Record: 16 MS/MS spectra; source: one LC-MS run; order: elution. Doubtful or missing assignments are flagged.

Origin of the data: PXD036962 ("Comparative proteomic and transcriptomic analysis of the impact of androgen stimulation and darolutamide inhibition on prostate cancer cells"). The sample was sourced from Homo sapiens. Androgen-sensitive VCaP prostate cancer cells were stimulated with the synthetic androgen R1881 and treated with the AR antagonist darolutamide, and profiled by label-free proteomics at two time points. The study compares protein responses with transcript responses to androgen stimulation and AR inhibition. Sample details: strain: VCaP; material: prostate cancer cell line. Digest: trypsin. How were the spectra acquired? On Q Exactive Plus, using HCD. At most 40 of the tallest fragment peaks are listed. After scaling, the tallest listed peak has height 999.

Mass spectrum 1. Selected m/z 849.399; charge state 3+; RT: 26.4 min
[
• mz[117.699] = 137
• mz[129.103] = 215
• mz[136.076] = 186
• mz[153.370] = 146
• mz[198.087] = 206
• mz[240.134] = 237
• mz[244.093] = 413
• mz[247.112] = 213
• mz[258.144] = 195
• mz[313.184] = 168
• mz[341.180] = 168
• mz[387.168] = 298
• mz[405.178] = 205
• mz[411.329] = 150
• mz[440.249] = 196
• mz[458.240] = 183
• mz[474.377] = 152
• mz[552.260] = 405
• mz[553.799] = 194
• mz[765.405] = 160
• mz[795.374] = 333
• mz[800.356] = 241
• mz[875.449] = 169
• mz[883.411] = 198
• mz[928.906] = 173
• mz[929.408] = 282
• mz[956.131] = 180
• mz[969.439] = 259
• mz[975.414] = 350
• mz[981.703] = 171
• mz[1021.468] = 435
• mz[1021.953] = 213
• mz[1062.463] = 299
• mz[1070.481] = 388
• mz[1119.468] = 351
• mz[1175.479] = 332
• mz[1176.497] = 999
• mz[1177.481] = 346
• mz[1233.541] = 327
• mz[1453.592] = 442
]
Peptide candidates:
* GTVM(+15.99)VGKPSSHSQYTSSGSVSSSGSK as its M+1 isotope [fairly confident]
Taxon: Homo sapiens
Labelled peaks:
| m/z | ion |
|---|---|
| 129.103 | y1-H2O |
| 136.076 | immonium Y |
| 240.134 | b3-H2O |
| 258.144 | b3 |
| 313.184 | internal KPS |
| 341.180 | b4-CH4SO |
| 387.168 | b4-H2O |
| 405.178 | b4 |
| 440.249 | b5-CH4SO |
| 552.260 | y6 |
| 795.374 | y9 |
| 928.906 | y19^2 |
| 929.408 | y19^2 M+1 |
| 969.439 | y11 |
| 1021.468 | y21^2 |
| 1070.481 | y12 |
| 1233.541 | y13 |

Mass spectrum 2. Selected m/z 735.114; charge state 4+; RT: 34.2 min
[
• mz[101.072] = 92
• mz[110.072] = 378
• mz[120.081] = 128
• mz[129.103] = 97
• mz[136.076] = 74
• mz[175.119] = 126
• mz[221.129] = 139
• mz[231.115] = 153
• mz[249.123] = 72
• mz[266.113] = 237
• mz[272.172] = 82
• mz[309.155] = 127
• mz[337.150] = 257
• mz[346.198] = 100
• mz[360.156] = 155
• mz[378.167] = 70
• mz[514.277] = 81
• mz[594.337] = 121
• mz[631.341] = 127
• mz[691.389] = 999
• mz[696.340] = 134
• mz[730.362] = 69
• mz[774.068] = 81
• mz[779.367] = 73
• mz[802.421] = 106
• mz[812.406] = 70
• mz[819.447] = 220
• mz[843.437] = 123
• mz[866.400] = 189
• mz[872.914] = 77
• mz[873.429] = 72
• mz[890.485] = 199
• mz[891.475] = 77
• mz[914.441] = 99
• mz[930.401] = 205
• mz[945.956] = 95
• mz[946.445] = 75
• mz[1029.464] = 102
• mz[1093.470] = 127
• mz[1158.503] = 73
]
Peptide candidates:
* QGPAM(+15.99)DGTAAEPRPGAGSLQHAQPPPQPR as its M+2 isotope [leaning]
* QGPAMDGTAAEPRP(+15.99)GAGSLQHAQPPPQPR as its M+2 isotope [doubtful]
Labelled peaks (best match):
| m/z | ion |
|---|---|
| 101.072 | a1 |
| 110.072 | immonium H |
| 175.119 | y1 |
| 266.113 | b3-NH3 |
| 272.172 | y2 |
| 337.150 | b4-NH3 |
| 346.198 | y6^2 |
| 514.277 | y9^2 |
| 594.337 | y5 |
| 691.389 | y6 |
| 730.362 | parent-NH3^4 |
| 774.068 | y23^3 |
| 802.421 | y7-NH3 |
| 812.406 | y24^3 |
| 819.447 | y7 |
| 890.485 | y8 |

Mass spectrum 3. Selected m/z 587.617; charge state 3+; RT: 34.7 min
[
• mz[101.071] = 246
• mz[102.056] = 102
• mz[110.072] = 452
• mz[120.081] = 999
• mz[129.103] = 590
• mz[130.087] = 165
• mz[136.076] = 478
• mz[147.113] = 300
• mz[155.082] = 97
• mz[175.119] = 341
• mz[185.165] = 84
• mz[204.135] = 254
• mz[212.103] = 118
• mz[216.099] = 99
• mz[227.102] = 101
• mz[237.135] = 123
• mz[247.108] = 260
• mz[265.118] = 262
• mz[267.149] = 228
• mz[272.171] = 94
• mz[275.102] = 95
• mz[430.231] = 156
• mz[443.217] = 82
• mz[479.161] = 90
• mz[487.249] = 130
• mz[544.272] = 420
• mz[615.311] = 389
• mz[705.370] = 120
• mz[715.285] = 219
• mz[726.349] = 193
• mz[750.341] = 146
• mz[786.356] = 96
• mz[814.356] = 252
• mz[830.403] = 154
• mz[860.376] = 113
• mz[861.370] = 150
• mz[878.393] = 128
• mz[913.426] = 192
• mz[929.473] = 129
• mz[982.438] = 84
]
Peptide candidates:
* EYGM(+15.99)VHVVSQAGGPEGK [confident]
Taxon: Homo sapiens
Labelled peaks:
| m/z | ion |
|---|---|
| 101.071 | immonium Q |
| 102.056 | a1 |
| 110.072 | immonium H |
| 129.103 | y1-H2O |
| 130.087 | y1-NH3 |
| 136.076 | immonium Y |
| 147.113 | y1 |
| 155.082 | internal GP |
| 204.135 | y2 |
| 212.103 | internal GGP |
| 216.099 | internal SQ |
| 227.102 | internal PE |
| 237.135 | internal VH |
| 265.118 | a2 |
| 275.102 | b2-H2O |
| 430.231 | y4 |
| 479.161 | b4-H2O |
| 487.249 | y5 |
| 544.272 | y6 |
| 615.311 | y7 |
| 715.285 | b6-H2O |
| 726.349 | y8-NH3 |
| 814.356 | b7-H2O |
| 830.403 | y9 |
| 913.426 | b8-H2O |
| 929.473 | y10 |

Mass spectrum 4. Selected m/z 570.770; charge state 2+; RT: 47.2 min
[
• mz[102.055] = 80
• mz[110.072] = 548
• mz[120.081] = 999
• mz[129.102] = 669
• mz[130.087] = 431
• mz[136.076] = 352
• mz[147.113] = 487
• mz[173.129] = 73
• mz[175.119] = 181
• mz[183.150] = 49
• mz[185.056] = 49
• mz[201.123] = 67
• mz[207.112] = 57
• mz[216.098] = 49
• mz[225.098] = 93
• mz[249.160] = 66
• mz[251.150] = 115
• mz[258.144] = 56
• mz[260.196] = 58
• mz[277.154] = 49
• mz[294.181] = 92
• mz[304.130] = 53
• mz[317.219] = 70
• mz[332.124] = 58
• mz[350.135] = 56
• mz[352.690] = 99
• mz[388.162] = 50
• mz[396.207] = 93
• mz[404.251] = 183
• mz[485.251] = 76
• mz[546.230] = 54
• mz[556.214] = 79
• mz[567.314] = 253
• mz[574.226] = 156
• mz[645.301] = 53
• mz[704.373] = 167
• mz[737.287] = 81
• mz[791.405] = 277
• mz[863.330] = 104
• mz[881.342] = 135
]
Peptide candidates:
* (+27.99)-SSFSHYSGLK [fairly confident]
Taxon: Homo sapiens
Labelled peaks:
| m/z | ion |
|---|---|
| 110.072 | immonium H |
| 120.081 | immonium F |
| 129.102 | y1-H2O |
| 130.087 | y1-NH3 |
| 136.076 | immonium Y |
| 147.113 | y1 |
| 185.056 | b2-H2O |
| 225.098 | internal SH |
| 258.144 | internal SGL |
| 260.196 | y2 |
| 317.219 | y3 |
| 332.124 | b3-H2O |
| 350.135 | b3 |
| 352.690 | y6^2 |
| 388.162 | internal SHY |
| 396.207 | y7^2 |
| 404.251 | y4 |
| 546.230 | a5 |
| 556.214 | b5-H2O |
| 567.314 | y5 |
| 574.226 | b5 |
| 704.373 | y6 |
| 737.287 | b6 |
| 791.405 | y7 |
| 863.330 | b8-H2O |
| 881.342 | b8 |

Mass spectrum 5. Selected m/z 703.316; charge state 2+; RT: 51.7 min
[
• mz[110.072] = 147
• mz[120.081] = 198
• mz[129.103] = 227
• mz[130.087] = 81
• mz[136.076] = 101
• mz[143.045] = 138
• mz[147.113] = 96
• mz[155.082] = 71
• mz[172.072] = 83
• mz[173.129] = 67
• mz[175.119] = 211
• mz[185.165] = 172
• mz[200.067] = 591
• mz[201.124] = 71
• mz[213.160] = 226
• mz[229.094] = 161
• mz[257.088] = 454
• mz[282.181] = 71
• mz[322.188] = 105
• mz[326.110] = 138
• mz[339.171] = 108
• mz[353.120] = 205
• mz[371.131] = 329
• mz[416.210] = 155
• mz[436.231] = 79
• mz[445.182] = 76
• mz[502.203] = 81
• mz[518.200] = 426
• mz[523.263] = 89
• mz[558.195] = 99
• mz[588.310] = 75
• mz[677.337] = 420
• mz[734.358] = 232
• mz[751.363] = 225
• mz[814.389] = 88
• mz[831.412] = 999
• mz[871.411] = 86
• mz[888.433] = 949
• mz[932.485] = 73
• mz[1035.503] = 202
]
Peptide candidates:
* (+27.99)-GGGGNFGPGPGSNFR [fairly confident]
Taxon: Homo sapiens
Labelled peaks:
| m/z | ion |
|---|---|
| 120.081 | immonium F |
| 143.045 | b2 |
| 155.082 | internal GP |
| 172.072 | a3 |
| 175.119 | y1 |
| 200.067 | b3 |
| 229.094 | a4 |
| 257.088 | b4 |
| 322.188 | y2 |
| 353.120 | b5-H2O |
| 371.131 | b5 |
| 416.210 | y8^2 |
| 436.231 | y3 |
| 518.200 | b6 |
| 523.263 | y4 |
| 558.195 | b7-NH3 |
| 677.337 | y6 |
| 734.358 | y7 |
| 814.389 | y8-NH3 |
| 831.412 | y8 |
| 871.411 | y9-NH3 |
| 888.433 | y9 |
| 1035.503 | y10 |

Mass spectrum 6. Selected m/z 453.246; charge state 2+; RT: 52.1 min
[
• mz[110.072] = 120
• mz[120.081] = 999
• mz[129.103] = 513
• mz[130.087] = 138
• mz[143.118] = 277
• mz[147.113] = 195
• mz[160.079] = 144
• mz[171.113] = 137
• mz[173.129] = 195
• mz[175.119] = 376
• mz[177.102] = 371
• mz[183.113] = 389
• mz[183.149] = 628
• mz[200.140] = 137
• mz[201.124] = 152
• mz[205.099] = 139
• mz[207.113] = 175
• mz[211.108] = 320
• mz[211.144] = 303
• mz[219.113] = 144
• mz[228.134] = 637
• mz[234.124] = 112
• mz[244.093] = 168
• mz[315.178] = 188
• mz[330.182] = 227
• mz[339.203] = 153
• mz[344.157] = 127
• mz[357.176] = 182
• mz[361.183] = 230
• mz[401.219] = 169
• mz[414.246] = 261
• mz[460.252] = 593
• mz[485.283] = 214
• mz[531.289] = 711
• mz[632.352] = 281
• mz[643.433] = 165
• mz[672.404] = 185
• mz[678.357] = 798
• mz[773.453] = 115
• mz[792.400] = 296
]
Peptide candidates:
* LNFAVAS(+27.99)R [fairly confident]
Taxon: Homo sapiens
Labelled peaks:
| m/z | ion |
|---|---|
| 120.081 | immonium F |
| 143.118 | internal AV-CO |
| 171.113 | internal AV |
| 175.119 | y1 |
| 200.140 | a2 |
| 211.108 | b2-NH3 |
| 219.113 | internal FA |
| 228.134 | b2 |
| 344.157 | y3-NH3 |
| 357.176 | internal AVAS(+27.99) |
| 361.183 | y3 |
| 460.252 | y4 |
| 531.289 | y5 |
| 678.357 | y6 |
| 792.400 | y7 |

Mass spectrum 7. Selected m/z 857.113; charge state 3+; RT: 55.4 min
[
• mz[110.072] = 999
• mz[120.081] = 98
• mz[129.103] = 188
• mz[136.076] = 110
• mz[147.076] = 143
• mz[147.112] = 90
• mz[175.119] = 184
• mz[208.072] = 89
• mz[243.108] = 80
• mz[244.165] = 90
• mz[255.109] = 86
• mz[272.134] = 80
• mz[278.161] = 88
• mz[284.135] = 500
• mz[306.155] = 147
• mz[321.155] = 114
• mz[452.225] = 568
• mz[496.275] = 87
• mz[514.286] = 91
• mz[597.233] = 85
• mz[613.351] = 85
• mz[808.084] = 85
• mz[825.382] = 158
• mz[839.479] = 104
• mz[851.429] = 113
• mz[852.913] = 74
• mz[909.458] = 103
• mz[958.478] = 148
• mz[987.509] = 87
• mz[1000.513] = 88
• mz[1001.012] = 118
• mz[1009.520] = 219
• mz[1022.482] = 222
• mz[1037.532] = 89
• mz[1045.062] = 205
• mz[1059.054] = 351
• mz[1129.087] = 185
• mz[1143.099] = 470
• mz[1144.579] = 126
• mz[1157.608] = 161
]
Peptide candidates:
* DRPQNVDISRPPEEALVTVPAHQ as its M+1 isotope [fairly confident]
Taxon: Homo sapiens
Labelled peaks:
| m/z | ion |
|---|---|
| 110.072 | immonium H |
| 147.076 | y1 |
| 243.108 | internal QN |
| 255.109 | b2-NH3 |
| 272.134 | b2 |
| 284.135 | y2 |
| 306.155 | internal PAH |
| 452.225 | y4 |
| 825.382 | b7 |
| 852.913 | b15^2 |
| 909.458 | b16^2 |
| 1000.513 | b18-H2O^2 |
| 1001.012 | b18-NH3^2 |
| 1009.520 | b18^2 |
| 1059.054 | b19^2 |
| 1143.099 | b21^2 |

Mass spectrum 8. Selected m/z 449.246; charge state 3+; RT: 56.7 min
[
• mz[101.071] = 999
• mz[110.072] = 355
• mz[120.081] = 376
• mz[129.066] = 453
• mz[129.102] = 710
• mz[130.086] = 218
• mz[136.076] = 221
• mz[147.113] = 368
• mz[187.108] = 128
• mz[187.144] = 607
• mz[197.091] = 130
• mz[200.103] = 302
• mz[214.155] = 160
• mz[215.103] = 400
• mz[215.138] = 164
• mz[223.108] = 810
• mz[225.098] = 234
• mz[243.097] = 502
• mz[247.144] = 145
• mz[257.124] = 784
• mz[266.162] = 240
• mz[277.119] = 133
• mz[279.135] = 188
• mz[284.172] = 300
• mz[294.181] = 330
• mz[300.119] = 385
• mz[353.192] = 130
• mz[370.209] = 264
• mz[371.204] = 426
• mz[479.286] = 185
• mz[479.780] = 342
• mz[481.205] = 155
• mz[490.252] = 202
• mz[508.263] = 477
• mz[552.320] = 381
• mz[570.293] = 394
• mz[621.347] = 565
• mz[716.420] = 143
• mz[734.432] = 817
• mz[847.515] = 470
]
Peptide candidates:
* (+27.99)-DVGAQILLHSHK [fairly confident]
Taxon: Homo sapiens
Labelled peaks:
| m/z | ion |
|---|---|
| 101.071 | immonium Q |
| 110.072 | immonium H |
| 129.066 | internal GA |
| 129.102 | y1-H2O |
| 130.086 | y1-NH3 |
| 147.113 | y1 |
| 200.103 | internal AQ |
| 215.103 | a2 |
| 225.098 | internal HS |
| 243.097 | b2 |
| 257.124 | internal GAQ |
| 266.162 | y2-H2O |
| 284.172 | y2 |
| 300.119 | b3 |
| 353.192 | y3-H2O |
| 370.209 | internal GAQI |
| 371.204 | y3 |
| 479.286 | y8-H2O^2 |
| 479.780 | y8-NH3^2 |
| 481.205 | b5-H2O |
| 490.252 | y4-H2O |
| 508.263 | y4 |
| 552.320 | y10^2 |
| 621.347 | y5 |
| 716.420 | y6-H2O |
| 734.432 | y6 |
| 847.515 | y7 |

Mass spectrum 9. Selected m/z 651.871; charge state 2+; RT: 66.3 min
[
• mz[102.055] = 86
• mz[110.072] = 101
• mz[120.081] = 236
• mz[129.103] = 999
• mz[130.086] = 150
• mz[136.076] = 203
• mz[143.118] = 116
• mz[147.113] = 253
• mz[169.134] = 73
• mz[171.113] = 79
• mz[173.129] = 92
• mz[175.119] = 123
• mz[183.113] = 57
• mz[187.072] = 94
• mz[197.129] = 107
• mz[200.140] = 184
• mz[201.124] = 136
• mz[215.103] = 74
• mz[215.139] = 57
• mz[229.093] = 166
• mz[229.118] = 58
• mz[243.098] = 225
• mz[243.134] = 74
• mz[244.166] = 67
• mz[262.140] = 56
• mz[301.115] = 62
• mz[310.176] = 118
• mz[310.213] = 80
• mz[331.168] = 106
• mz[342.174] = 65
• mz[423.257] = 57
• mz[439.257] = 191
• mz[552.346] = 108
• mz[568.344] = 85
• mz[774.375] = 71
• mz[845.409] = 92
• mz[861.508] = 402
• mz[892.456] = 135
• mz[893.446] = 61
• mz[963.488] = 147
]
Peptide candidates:
* (+27.99)-DVAKPVIELYK [leaning]
Labelled peaks:
| m/z | ion |
|---|---|
| 102.055 | immonium E |
| 129.103 | y1-H2O |
| 130.086 | y1-NH3 |
| 136.076 | immonium Y |
| 147.113 | y1 |
| 215.103 | a2 |
| 243.098 | b2 |
| 310.176 | y2 |
| 310.213 | internal PVI |
| 423.257 | y3 |
| 439.257 | internal PVIE |
| 861.508 | y7 |

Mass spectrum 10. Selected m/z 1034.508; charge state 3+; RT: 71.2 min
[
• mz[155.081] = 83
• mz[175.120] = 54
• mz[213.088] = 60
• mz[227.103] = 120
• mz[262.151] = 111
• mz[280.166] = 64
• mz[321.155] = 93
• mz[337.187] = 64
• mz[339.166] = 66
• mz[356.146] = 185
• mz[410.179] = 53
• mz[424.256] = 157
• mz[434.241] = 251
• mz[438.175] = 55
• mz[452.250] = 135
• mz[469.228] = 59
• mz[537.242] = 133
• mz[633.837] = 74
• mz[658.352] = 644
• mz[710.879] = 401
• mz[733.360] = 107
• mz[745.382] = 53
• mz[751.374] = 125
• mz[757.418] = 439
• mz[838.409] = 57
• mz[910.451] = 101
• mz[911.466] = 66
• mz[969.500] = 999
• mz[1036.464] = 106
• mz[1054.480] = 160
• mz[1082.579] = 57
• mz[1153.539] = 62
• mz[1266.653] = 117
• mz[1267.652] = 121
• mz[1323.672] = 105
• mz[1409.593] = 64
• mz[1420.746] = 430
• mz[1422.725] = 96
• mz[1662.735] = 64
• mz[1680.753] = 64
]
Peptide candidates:
* ENGHVTISESPEELGTPGPSLPDVPGIESR as its M+1 isotope [confident]
Taxon: Homo sapiens
Labelled peaks:
| m/z | ion |
|---|---|
| 155.081 | internal PG |
| 175.120 | y1 |
| 213.088 | internal PD |
| 227.103 | internal PE |
| 262.151 | y2 |
| 339.166 | internal PGPS |
| 356.146 | internal PEE |
| 410.179 | a4 |
| 438.175 | b4 |
| 452.250 | internal PGPSL |
| 469.228 | internal PEEL |
| 537.242 | b5 |
| 633.837 | y12^2 |
| 658.352 | y6 |
| 710.879 | y14^2 |
| 733.360 | b7-H2O |
| 751.374 | b7 |
| 757.418 | y7 |
| 838.409 | b8 |
| 969.500 | y9 |
| 1036.464 | b10-H2O |
| 1054.480 | b10 |
| 1082.579 | y10 |
| 1266.653 | y12 |
| 1267.652 | y12 M+1 |
| 1323.672 | y13 |
| 1409.593 | b13 |
| 1420.746 | y14 |
| 1662.735 | b16-H2O |
| 1680.753 | b16 |

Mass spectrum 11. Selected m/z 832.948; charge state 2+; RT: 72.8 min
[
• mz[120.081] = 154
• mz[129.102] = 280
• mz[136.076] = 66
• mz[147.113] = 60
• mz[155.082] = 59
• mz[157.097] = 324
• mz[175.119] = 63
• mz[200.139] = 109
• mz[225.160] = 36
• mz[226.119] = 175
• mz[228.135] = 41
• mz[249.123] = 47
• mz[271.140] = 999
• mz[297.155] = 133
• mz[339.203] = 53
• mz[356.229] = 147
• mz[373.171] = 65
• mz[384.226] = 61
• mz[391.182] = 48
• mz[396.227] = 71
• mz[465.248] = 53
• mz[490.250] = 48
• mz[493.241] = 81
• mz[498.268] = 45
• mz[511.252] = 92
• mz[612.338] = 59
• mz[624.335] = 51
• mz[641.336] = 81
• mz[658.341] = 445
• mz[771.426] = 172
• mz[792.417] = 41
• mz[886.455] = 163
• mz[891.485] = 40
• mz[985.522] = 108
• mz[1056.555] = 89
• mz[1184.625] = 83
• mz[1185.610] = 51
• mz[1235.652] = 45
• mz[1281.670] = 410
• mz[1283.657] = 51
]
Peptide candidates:
* GVNLPGAAVDLPAVS(+27.99)EK [fairly confident]
Taxon: Homo sapiens
Labelled peaks:
| m/z | ion |
|---|---|
| 129.102 | a2 |
| 147.113 | y1 |
| 155.082 | internal PG |
| 157.097 | b2 |
| 200.139 | internal NL-CO |
| 226.119 | internal PGA |
| 228.135 | internal NL |
| 271.140 | b3 |
| 297.155 | internal PGAA |
| 339.203 | internal LPGA |
| 356.229 | a4 |
| 373.171 | y3-H2O |
| 384.226 | b4 |
| 391.182 | y3 |
| 396.227 | internal PGAAV |
| 490.250 | y4 |
| 511.252 | internal PGAAVD |
| 641.336 | y13^2 |
| 658.341 | y6 |
| 771.426 | y7 |
| 886.455 | y8 |
| 985.522 | y9 |
| 1056.555 | y10 |
| 1184.625 | y12 |
| 1281.670 | y13 |

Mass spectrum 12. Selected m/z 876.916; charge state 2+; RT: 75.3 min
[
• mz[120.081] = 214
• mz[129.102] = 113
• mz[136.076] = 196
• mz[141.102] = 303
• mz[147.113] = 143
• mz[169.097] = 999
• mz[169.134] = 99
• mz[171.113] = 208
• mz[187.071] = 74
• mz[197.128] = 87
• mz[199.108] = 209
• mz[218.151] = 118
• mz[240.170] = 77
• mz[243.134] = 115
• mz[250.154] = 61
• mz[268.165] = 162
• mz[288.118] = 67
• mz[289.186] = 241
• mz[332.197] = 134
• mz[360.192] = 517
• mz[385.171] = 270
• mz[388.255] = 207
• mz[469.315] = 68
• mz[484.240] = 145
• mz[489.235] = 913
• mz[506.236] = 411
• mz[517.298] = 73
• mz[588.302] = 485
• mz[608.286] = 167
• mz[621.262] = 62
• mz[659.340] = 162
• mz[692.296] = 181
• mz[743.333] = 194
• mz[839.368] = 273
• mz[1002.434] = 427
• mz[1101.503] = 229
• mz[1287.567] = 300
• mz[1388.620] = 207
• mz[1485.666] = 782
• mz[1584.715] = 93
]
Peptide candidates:
* APVPTGEVYFADSFD(-18.01)R [leaning]
* APVPTGEVYFADS(-18.01)FDR [doubtful]
Taxon: Homo sapiens
Labelled peaks (best match):
| m/z | ion |
|---|---|
| 120.081 | immonium F |
| 136.076 | immonium Y |
| 141.102 | a2 |
| 169.097 | b2 |
| 169.134 | internal PV-CO |
| 171.113 | internal PT-CO |
| 187.071 | internal GE |
| 197.128 | internal PV |
| 199.108 | internal PT |
| 240.170 | a3 |
| 250.154 | b3-H2O |
| 268.165 | b3 |
| 288.118 | internal TGE |
| 385.171 | internal PTGE |
| 484.240 | internal PTGEV |
| 506.236 | y4 |
| 621.262 | y5 |
| 692.296 | y6 |
| 743.333 | y13^2 |
| 839.368 | y7 |
| 1002.434 | y8 |
| 1101.503 | y9 |
| 1287.567 | y11 |
| 1388.620 | y12 |
| 1485.666 | y13 |
| 1584.715 | y14 |

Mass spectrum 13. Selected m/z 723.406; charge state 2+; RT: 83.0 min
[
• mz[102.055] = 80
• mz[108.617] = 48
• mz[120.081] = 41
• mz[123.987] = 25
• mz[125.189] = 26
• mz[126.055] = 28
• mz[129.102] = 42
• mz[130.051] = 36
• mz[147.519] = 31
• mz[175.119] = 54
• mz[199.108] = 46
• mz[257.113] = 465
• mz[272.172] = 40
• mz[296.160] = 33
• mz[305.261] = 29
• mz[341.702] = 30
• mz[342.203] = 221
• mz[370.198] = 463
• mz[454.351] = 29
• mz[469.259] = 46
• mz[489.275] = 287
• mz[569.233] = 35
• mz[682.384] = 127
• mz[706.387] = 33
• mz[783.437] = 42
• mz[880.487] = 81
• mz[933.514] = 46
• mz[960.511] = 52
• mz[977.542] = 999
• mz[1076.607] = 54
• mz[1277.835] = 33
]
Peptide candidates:
* (+27.99)-VELVPPTPAEIPR [fairly confident]
Labelled peaks:
| m/z | ion |
|---|---|
| 102.055 | immonium E |
| 175.119 | y1 |
| 199.108 | internal PT |
| 257.113 | b2 |
| 272.172 | y2 |
| 296.160 | internal PPT |
| 341.702 | y6^2 |
| 342.203 | a3 |
| 370.198 | b3 |
| 489.275 | y9^2 |
| 682.384 | y6 |
| 783.437 | y7 |
| 880.487 | y8 |
| 960.511 | y9-NH3 |
| 977.542 | y9 |
| 1076.607 | y10 |

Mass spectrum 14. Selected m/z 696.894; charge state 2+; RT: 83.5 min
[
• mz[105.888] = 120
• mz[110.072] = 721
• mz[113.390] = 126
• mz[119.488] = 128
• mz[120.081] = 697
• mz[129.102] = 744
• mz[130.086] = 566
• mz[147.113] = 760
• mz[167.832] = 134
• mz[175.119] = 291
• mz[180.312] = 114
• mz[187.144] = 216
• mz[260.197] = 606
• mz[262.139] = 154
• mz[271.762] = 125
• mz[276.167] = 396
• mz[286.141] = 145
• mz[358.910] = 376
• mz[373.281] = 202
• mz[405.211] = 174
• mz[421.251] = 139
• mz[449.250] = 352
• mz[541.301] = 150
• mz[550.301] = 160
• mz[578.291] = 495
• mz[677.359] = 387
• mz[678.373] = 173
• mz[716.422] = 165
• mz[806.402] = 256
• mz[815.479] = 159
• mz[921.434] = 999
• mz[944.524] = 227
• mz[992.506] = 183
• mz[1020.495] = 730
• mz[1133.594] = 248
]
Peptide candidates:
* (+27.99)-LLGHEVEDVIIK [fairly confident]
Taxon: Homo sapiens
Labelled peaks:
| m/z | ion |
|---|---|
| 110.072 | immonium H |
| 129.102 | y1-H2O |
| 130.086 | y1-NH3 |
| 147.113 | y1 |
| 260.197 | y2 |
| 373.281 | y3 |
| 449.250 | b4 |
| 541.301 | y9^2 |
| 550.301 | a5 |
| 578.291 | b5 |
| 677.359 | b6 |
| 716.422 | y6 |
| 806.402 | b7 |
| 815.479 | y7 |
| 921.434 | b8 |
| 944.524 | y8 |
| 992.506 | a9 |
| 1020.495 | b9 |
| 1133.594 | b10 |

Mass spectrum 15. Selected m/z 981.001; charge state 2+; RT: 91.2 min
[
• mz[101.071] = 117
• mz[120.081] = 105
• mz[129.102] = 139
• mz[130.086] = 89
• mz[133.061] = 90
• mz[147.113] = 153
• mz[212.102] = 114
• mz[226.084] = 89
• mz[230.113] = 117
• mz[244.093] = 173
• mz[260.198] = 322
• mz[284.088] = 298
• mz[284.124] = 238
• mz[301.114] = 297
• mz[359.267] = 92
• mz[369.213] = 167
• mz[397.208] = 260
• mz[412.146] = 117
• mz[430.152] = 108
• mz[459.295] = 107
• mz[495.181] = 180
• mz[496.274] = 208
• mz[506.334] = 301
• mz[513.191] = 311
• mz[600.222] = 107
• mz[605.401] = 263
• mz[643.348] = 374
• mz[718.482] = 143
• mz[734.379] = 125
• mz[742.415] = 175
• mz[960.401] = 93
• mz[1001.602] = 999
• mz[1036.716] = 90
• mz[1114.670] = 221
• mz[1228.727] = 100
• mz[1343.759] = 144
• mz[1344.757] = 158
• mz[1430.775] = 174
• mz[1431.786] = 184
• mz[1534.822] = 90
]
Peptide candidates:
* EGDQTSN(+0.98)NIPADIVFVLK [fairly confident]
Taxon: Homo sapiens
Labelled peaks:
| m/z | ion |
|---|---|
| 101.071 | immonium Q |
| 120.081 | immonium F |
| 129.102 | y1-H2O |
| 130.086 | y1-NH3 |
| 147.113 | y1 |
| 212.102 | internal QT-H2O |
| 230.113 | internal QT |
| 244.093 | internal DQ |
| 260.198 | y2 |
| 284.088 | b3-H2O |
| 284.124 | internal PAD |
| 301.114 | internal GDQ |
| 359.267 | y3 |
| 397.208 | internal IPAD |
| 412.146 | b4-H2O |
| 430.152 | b4 |
| 459.295 | internal IVFV |
| 496.274 | internal PADIV |
| 506.334 | y4 |
| 513.191 | b5-H2O |
| 600.222 | b6-H2O |
| 605.401 | y5 |
| 643.348 | internal PADIVF |
| 718.482 | y6 |
| 960.401 | b9 |
| 1001.602 | y9 |
| 1114.670 | y10 |
| 1228.727 | y11 |
| 1343.759 | y12 |
| 1344.757 | y12 M+1 |
| 1430.775 | y13 |
| 1431.786 | y13 M+1 |

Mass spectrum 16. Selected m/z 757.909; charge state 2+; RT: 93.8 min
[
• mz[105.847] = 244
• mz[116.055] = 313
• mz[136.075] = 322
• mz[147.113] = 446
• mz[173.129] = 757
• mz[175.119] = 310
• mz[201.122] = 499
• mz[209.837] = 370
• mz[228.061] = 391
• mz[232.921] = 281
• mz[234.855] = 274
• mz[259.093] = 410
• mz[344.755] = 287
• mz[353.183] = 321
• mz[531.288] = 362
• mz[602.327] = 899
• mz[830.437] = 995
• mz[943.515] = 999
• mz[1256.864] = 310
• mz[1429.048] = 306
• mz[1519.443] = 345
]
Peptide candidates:
* SLEELLLDAN(+0.98)QLR [fairly confident]
* SLEELLLDANQ(+0.98)LR [doubtful]
Labelled peaks (best match):
| m/z | ion |
|---|---|
| 173.129 | a2 |
| 175.119 | y1 |
| 201.122 | b2 |
| 259.093 | internal EE |
| 531.288 | y4 |
| 602.327 | y5 |
| 830.437 | y7 |
| 943.515 | y8 |